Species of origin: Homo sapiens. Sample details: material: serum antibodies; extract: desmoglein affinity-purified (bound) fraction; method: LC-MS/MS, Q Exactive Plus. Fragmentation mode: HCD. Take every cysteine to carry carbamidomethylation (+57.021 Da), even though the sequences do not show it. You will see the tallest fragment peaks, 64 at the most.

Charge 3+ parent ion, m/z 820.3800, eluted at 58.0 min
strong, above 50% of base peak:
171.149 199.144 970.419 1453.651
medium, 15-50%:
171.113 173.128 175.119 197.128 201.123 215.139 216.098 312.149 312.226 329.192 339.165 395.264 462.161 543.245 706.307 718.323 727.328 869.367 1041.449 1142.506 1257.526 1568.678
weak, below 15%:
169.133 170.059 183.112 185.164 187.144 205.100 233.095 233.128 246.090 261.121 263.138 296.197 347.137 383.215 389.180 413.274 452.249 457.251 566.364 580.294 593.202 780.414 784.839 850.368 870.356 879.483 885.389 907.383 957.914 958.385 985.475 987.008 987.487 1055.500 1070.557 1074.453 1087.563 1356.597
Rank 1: VVLTMTNMDPVDTATYYCAHR as its M+1 isotope
Confidence in the match: high, 90%
PTMs: only the fixed ones | Calculated monoisotopic mass: 2457.1127 Da | Bonds covered: 18 of 20 | Taxon: Homo sapiens | Neutral mass: 2458.118 Da (M+1 peak) | Order not fixed by the main ion series: A19-H20
Fragment ions: {"169.13": "internal PV-CO", "171.15": "a2", "175.12": "y1", "187.14": "internal LT-CO", "197.13": "internal PV", "199.14": "b2", "205.10": "internal TM-CO", "215.14": "internal LT", "216.10": "internal TN", "233.10": "internal TM", "246.09": "internal NM", "312.23": "b3", "347.14": "internal MTN", "383.22": "y3", "395.26": "b4-H2O", "413.27": "b4", "462.16": "internal TNMD", "543.25": "y4", "706.31": "y5", "718.32": "y12-H2O++", "727.33": "y12++", "784.84": "y13++", "850.37": "y14++", "869.37": "y6", "907.38": "y15++", "957.91": "y16++", "970.42": "y7", "1041.45": "y8", "1142.51": "y9", "1257.53": "y10", "1356.60": "y11", "1453.65": "y12", "1568.68": "y13"}